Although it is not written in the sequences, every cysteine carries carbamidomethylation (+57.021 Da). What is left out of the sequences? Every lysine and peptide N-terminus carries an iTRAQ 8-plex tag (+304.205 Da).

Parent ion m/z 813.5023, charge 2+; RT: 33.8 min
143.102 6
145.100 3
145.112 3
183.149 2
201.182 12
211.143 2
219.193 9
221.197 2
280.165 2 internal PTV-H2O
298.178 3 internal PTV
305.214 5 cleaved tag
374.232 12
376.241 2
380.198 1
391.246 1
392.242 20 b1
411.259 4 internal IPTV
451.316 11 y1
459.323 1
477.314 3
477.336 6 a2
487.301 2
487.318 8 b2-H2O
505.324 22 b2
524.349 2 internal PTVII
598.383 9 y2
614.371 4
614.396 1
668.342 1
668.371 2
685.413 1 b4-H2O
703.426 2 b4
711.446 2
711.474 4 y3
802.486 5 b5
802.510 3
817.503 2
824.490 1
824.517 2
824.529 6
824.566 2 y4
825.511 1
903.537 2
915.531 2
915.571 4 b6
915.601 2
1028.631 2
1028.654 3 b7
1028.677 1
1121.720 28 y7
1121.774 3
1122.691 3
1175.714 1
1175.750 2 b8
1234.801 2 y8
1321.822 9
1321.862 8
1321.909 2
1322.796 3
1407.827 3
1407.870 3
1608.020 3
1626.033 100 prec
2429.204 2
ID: SIPTVIIFK
Chance of being right: 99%
Error: -29.3 ppm | Backbone bonds with an ion: 7 of 8 | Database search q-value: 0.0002 | Source protein: Thioredoxin domain-containing protein (Ahy_B08g092660, A0A444Y4E5)

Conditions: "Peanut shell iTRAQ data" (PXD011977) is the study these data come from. Organism: Arachis hypogaea. Recorded for this sample: run type: fraction series; material: shell; extract: high-pH reversed-phase peptide fraction; itraq channels: mixed treatment conditions. Cleavage enzyme: trypsin. Instrument | TripleTOF 5600.